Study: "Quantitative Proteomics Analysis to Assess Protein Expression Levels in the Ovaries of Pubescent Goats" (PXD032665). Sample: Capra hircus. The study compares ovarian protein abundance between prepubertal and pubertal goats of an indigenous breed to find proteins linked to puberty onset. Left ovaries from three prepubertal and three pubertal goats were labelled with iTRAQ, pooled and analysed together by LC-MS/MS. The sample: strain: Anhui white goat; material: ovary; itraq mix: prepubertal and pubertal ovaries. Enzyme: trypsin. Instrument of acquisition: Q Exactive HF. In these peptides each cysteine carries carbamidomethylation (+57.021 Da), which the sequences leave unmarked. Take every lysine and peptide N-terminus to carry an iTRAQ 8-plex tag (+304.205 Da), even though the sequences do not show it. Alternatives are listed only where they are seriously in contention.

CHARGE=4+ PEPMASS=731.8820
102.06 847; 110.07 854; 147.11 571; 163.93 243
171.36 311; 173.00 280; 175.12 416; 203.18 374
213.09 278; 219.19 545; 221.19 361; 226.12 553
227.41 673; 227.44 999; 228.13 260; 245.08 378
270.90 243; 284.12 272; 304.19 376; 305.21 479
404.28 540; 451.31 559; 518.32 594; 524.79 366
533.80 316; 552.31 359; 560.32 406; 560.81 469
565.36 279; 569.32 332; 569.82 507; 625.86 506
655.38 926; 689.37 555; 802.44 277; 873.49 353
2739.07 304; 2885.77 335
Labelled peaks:
m/z 175.12: y1 +R
m/z 552.31: y4 +YLT
m/z 689.37: y5 +H
m/z 802.44: y6 +L
m/z 873.49: y7 +A
m/z 404.28: b1 +V
m/z 518.32: b2 +N
m/z 655.38: b3 +H
m/z 533.80: b7++
m/z 569.32: b8++ +A
m/z 625.86: b9++ +L
m/z 524.79: b7-H2O++
m/z 560.32: b8-H2O++
m/z 560.81: b8-NH3++
m/z 226.12: internal PQ
m/z 228.13: internal QV
m/z 245.08: internal ED
m/z 102.06: immonium E
m/z 110.07: immonium H
Proposed sequence: VNHPQVSALLGEEDEEALHYLTR (prob. 0.90)
PTMs: only the fixed ones; Elemental formula: C121[13C]7H202N35[15N]O42; Monoisotopic mass: 2923.4983 Da; Error: +0.2 ppm; Backbone bonds with an ion: 11 of 22; Precursor neutral mass: 2923.499 Da; Peptide ends: one end was not made by the enzyme; Stretches of unproven order: P4-S7, L10-E16, Y20-T22